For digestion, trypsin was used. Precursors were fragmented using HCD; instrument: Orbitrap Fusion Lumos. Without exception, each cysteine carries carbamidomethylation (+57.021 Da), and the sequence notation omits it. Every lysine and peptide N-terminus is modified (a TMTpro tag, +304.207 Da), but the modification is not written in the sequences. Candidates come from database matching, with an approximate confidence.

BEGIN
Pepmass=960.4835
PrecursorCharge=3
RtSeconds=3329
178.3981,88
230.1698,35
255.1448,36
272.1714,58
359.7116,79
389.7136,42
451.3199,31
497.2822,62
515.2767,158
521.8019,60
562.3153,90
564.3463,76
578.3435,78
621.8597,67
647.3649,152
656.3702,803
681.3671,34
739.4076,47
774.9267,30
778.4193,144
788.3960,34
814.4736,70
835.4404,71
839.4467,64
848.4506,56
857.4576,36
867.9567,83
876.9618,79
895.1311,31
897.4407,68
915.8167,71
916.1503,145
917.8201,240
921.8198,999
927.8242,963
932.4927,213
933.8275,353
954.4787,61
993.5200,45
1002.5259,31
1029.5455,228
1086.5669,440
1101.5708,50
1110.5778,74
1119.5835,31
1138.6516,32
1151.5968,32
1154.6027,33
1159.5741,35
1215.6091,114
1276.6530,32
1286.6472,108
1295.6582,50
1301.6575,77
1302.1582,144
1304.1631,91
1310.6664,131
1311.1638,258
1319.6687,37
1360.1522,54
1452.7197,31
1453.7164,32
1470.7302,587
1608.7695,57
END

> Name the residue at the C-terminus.
R, that is, arginine.

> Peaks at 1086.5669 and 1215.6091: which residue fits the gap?
Measured gap 129.0422 versus residue mass 129.0426: a match to glutamate (E).

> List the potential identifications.
* AADRLPNLSS(+79.97)PSAEGPPGPPSGPAPR (0.98)

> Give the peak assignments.
y2-NH3 (255.1448); y2 (272.1714); b4^2+ (359.7116); y8^2+ (389.7136); y5 (497.2822); y11^2+ (515.2767); b7^2+ (521.8019); b3 (562.3153); b8^2+ (578.3435); b9^2+ (621.8597); b10-H3PO4^2+ (656.3702); y7 (681.3671); y8 (778.4193); b12-H2O^2+ (788.3960); b5-NH3 (814.4736); y9 (835.4404); b14-H3PO4^2+ (848.4506); b15-H3PO4^2+ (876.9618); b14^2+ (897.4407); precursor-H3PO4^3+ (927.8242); y10 (932.4927); precursor-H2O^3+ (954.4787); b18-H3PO4^2+ (1002.5259); y11 (1029.5455); y12 (1086.5669); y23-H3PO4^2+ (1110.5778); b8-NH3 (1138.6516); y23^2+ (1159.5741); y13 (1215.6091); y14 (1286.6472); y16-H2O (1452.7197); y16-NH3 (1453.7164); y16 (1470.7302)

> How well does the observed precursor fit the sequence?
The calculated m/z equals 960.4839; accordingly, the error equals -0.4 ppm.

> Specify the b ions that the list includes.
b3, b4, b7, b8, b9 and b14.